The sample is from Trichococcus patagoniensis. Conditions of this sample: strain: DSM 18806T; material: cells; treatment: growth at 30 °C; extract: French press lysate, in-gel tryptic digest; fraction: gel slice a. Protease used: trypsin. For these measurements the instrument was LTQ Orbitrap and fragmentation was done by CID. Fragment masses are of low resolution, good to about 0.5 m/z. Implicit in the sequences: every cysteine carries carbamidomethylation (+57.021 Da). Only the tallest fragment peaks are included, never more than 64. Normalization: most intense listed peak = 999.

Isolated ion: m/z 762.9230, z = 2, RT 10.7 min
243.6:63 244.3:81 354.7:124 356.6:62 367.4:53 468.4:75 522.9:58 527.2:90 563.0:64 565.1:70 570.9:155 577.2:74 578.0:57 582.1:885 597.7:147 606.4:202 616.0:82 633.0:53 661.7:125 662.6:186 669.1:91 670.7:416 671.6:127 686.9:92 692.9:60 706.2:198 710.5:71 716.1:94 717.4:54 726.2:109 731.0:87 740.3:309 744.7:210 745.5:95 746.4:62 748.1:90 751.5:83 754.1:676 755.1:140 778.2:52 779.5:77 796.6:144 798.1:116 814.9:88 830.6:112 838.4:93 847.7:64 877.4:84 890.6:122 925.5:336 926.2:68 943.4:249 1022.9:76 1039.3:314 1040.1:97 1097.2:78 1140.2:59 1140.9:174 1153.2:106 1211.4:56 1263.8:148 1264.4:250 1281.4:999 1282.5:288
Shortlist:
  IAEATNSQKPIQPK, probability 0.99
PTMs: none | Elemental formula: C66H113N19O22 | Monoisotopic mass: 1523.8308 Da | Mass error: +0.5 ppm | Share of listed intensity explained: 56% | Bonds covered: 11 of 13 | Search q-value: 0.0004 | From protein: AIPR protein (C8U37_103125, A0A2T5IPM6) | Location: 333-346 | Observed mass: 1523.831 Da | Order taken from the database: P10-I11, P13-K14
Matched peaks: y5-NH3 = 565.1; y10^2 = 570.9; b11^2 = 577.2; y5 = 582.1; y11^2 = 606.4; b7-H2O = 669.1; y12^2 = 670.7; y13^2 = 706.2; y6 = 710.5; p-H2O^2 = 754.1; b8-NH3 = 798.1; y7 = 838.4; y8 = 925.5; b9-NH3 = 926.2; b9 = 943.4; y9 = 1039.3; y11 = 1211.4; b12-NH3 = 1264.4; b12 = 1281.4; b12+i = 1282.5